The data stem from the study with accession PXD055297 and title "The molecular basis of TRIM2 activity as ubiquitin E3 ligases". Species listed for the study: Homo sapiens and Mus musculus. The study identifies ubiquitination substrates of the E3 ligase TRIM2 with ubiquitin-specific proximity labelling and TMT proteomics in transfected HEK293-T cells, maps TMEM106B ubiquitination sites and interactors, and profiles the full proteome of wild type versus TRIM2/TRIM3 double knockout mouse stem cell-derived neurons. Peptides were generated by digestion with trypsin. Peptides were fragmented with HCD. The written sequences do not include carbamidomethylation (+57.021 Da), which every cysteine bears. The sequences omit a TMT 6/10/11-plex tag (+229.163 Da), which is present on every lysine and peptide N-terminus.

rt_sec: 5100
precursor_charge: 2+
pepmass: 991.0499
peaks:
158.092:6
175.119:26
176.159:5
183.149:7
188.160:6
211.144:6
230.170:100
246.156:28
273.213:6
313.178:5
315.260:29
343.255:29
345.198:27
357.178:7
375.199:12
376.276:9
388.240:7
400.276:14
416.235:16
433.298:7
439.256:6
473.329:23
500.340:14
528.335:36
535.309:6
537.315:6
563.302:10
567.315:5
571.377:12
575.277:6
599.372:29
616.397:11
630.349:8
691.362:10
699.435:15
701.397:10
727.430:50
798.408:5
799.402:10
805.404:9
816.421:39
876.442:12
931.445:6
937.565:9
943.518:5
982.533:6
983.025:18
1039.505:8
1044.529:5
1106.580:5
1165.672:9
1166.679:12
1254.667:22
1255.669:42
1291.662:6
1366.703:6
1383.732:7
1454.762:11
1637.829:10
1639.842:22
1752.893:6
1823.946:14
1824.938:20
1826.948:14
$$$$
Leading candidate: IGQAQPIIDQLAEEAR (prob. 99%)
Molecular formula: C83[13C]4H146N23[15N]O28; Calculated monoisotopic mass: 1980.0843 Da; Mass error: +0.5 ppm; Cleavages seen: 12 of 15; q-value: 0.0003; Specificity: one end was not made by the enzyme; Residues whose order the peaks leave open: P6-I7, Q10-L11, A12-E13
Fragment annotation: y1 +R at 175.119 | y2 +A at 246.156 | y3 +E at 375.199 | y5 +AE at 575.277 | y7 +QL at 816.421 | y8 +D at 931.445 | y9 +I at 1044.529 | y11 +PI at 1254.667 | b1 +I at 343.255 | b2 +G at 400.276 | b3 +Q at 528.335 | b4 +A at 599.372 | b5 +Q at 727.430 | b7 +PI at 937.565 | b9 +ID at 1165.672 | y1-NH3 at 158.092 | y7-H2O at 798.408 | a1 at 315.260 | a3 at 500.340 | a4 at 571.377 | a5 at 699.435 | precursor-NH3++ at 982.533 | PI-CO internal at 183.149 | PI internal at 211.144 | IDQ internal at 357.178 | PIID internal at 439.256 | PIIDQ internal at 567.315 | intact tag at 230.170 | b9 isotope at 1166.679